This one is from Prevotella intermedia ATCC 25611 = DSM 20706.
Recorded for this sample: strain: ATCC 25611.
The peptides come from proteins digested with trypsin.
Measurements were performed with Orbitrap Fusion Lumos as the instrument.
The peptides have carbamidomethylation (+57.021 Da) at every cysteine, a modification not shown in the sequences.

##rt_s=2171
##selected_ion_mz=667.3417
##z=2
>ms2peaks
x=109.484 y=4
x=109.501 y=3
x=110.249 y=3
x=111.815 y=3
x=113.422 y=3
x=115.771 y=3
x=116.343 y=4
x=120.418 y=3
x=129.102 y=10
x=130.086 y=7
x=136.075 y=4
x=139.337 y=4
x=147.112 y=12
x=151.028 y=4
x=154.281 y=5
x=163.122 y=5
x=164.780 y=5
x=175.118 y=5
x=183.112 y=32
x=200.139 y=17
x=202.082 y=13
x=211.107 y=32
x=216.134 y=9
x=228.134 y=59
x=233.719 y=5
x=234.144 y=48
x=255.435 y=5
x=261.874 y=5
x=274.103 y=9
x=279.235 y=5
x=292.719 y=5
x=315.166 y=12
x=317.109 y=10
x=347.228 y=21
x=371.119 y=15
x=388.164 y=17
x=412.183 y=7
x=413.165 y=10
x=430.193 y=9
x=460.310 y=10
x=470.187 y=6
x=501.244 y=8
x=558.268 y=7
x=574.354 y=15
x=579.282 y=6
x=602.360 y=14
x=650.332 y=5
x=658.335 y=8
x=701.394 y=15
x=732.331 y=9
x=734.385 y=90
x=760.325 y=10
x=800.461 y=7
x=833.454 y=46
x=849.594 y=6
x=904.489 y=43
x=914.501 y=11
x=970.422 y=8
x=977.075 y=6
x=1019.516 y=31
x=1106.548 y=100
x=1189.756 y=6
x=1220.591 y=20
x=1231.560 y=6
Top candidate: LNSDAVCNIISK
Certainty: almost certain, 99%
Other candidates: none found
Elemental formula: C55H96N16O20S
Intensity explained: 76%
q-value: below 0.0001
Observed mass: 1332.669 Da
Annotated peaks: 1106.548: y10; 734.385: y6; 228.134: b2; 234.144: y2; 833.454: y7; 904.489: y8; 211.107: b2-NH3; 1019.516: y9; 347.228: y3; 1220.591: y11; 200.139: a2; 388.164: internal CNI; 574.354: y5; 202.082: internal NS; 147.112: y1; 315.166: b3; 129.102: y1-H2O; 413.165: b4-NH3; 460.310: y4; 317.109: internal NSD; 760.325: b7; 732.331: a7; 430.193: b4; 216.134: y2-H2O; 274.103: internal SDA; 658.335: precursor-H2O++; 501.244: internal CNII; 970.422: b9-NH3; 412.183: b4-H2O; 130.086: y1-NH3